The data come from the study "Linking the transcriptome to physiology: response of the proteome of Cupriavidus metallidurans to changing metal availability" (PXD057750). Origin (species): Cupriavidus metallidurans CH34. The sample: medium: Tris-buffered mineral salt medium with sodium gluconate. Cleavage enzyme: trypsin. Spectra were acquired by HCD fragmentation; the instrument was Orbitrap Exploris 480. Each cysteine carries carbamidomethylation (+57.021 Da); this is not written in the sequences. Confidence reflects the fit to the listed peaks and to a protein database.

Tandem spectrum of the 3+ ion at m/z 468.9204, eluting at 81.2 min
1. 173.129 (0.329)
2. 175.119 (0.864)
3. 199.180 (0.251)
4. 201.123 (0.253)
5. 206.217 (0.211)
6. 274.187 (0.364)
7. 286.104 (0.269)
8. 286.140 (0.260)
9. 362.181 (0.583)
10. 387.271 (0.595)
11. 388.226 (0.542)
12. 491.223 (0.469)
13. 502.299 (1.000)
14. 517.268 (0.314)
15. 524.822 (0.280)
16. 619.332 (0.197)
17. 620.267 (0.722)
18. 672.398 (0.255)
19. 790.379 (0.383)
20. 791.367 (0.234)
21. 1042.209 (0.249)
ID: [Glu->pyro-Glu]-ELHEELGLDIVR (0.70); alternatively anything else (0.30)
Marked peaks: 502.299 is y(4)+ | 175.119 is y(1)+ | 620.267 is b(5)+ | 387.271 is y(3)+ | 362.181 is b(3)+ | 491.223 is b(4)+ | 790.379 is b(7)+ | 274.187 is y(2)+ | 286.140 is int. GLD | 672.398 is y(6)+